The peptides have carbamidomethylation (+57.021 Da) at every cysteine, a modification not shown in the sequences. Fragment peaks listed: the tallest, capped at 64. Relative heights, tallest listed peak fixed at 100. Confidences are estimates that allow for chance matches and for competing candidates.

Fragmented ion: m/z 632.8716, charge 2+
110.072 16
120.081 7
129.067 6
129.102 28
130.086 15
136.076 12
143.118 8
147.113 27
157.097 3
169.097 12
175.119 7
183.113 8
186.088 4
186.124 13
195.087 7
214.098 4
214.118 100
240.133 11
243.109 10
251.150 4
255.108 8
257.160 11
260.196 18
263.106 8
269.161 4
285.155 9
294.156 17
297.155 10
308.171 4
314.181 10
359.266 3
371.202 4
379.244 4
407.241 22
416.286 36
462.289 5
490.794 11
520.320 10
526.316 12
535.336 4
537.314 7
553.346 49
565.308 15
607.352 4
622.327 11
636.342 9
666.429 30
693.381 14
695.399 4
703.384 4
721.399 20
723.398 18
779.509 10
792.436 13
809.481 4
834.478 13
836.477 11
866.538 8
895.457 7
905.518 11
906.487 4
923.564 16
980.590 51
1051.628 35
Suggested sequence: GGVAGGSILHGVLK
Match probability: 99%
PTMs: none
Chemical formula: C56H97N17O16
Theoretical neutral mass: 1263.7299 Da
Intensity explained: 65%
Backbone bonds with an ion: 11 of 13
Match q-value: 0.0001
Measured neutral mass: 1263.729 Da
Residues the ladder does not order: G1-V3
Peak labels:
| m/z | ion |
|---|---|
| 110.072 | imm. H |
| 129.067 | int(AG) |
| 129.102 | y1-H2O |
| 130.086 | y1-NH3 |
| 147.113 | y1 |
| 157.097 | int(GV) |
| 186.088 | int(AGG) |
| 186.124 | a3 |
| 195.087 | int(HG) |
| 214.118 | b3 |
| 251.150 | int(LH) |
| 257.160 | a4 |
| 260.196 | y2 |
| 285.155 | b4 |
| 294.156 | int(HGV) |
| 308.171 | int(LHG) |
| 359.266 | y3 |
| 407.241 | int(LHGV) |
| 416.286 | y4 |
| 462.289 | y9^2 |
| 490.794 | y10^2 |
| 526.316 | y11^2 |
| 553.346 | y5 |
| 666.429 | y6 |
| 779.509 | y7 |
| 866.538 | y8 |
| 906.487 | b11 |
| 923.564 | y9 |
| 980.590 | y10 |
| 1051.628 | y11 |

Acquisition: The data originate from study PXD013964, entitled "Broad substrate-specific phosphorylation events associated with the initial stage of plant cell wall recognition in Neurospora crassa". This sample is of Neurospora crassa origin. Recorded for this sample: strain: FGSC 2489; genotype: wild type; medium: Vogel's salts, pre-grown on 2% sucrose; treatment: glucomannodextrins; dose: 2 mM; time: 2 minute. Enzymatic digestion was performed using trypsin. The data come from Q Exactive.